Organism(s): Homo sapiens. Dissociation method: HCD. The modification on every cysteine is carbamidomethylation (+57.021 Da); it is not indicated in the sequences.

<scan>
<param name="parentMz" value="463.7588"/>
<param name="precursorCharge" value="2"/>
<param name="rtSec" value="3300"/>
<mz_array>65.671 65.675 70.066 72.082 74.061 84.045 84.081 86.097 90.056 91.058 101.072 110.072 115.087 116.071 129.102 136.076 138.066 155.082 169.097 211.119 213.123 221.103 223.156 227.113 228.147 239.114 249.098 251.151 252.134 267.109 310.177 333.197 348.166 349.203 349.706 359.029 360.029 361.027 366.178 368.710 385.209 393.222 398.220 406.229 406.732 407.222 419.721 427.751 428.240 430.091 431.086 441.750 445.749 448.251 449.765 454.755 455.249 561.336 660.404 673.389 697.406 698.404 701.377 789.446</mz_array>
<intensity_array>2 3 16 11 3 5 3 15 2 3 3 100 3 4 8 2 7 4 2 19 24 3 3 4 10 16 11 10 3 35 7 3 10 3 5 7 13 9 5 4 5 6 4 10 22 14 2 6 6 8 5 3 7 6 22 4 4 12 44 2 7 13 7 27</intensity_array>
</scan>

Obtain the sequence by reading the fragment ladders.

The precursor, m/z 463.7588 with charge state 2+, has neutral mass 925.503 Da.

With water plus a proton (19.018) as the starting point, the y ladder from the C-terminus reads:
y1 90.056: +71.038 = A
y? 448.251: +358.195 = an unassigned stretch
y? 561.336: +113.085 = L/I
y? 660.404: +99.068 = V
y? 789.446: +129.042 = E
Delta mass, final y ion to intact peptide (MH+): 137.06 = H

Reading the b ions from the N-terminus, with a proton (1.007) as the start:
b2 267.109: +266.102 = a gap consistent with E + H
b3 366.178: +99.069 = V

Putting the steps together: HEVL<gap 358.195>A. This is not a full sequence. Mass does not tell L from I, so L stands for either.

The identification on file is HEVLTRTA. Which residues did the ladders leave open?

Gap 358.195 -> TRT (358.196)
Its calculated mass is 925.498 Da, and the precursor gives 925.503.

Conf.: very strong, 98%
Ions assigned:
* 72.08 = Imm-V
* 74.06 = Imm-T
* 84.05 = Imm-E-H2O
* 86.10 = Imm-L/I
* 90.06 = y1
* 110.07 = Imm-H
* 239.11 = a2
* 249.10 = b2-H2O
* 267.11 = b2
* 348.17 = b3-H2O
* 366.18 = b3
* 368.71 = b6^2+
* 448.25 = y4
* 454.76 = precursor-H2O^2+
* 561.34 = y5
* 660.40 = y6
* 789.45 = y7